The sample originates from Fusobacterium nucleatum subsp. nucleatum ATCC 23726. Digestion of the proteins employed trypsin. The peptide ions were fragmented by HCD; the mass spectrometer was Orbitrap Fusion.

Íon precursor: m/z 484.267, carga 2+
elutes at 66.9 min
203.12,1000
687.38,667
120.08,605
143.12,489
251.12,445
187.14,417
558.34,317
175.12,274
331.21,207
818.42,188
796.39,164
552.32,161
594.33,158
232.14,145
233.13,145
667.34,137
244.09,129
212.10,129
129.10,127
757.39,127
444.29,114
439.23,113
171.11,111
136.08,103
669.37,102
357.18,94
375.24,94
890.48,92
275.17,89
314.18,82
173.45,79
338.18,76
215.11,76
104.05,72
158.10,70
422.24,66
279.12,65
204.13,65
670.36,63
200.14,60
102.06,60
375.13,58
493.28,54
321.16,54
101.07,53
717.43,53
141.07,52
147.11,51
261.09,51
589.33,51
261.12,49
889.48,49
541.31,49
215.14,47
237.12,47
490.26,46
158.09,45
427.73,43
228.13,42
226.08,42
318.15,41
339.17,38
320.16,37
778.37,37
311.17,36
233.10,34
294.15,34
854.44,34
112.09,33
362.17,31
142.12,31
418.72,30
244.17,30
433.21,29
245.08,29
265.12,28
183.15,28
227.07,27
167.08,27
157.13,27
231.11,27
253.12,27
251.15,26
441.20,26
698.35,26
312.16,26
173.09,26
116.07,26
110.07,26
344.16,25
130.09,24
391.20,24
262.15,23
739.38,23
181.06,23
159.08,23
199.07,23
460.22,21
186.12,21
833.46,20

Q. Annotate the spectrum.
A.
120.08,immonium F
594.33,y6
129.10,y1-H2O
757.39,y7
136.08,immonium Y
275.17,y3
422.24,y4
204.13,y2
493.28,y5
147.11,y1
427.73,y8++
854.44,y8
418.72,y8-H2O++
183.15,a2
130.09,y1-NH3
739.38,y7-H2O
186.12,y2-H2O

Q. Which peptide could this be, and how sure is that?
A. IPYTAFAGK (prob. 99%)

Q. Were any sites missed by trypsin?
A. Zero.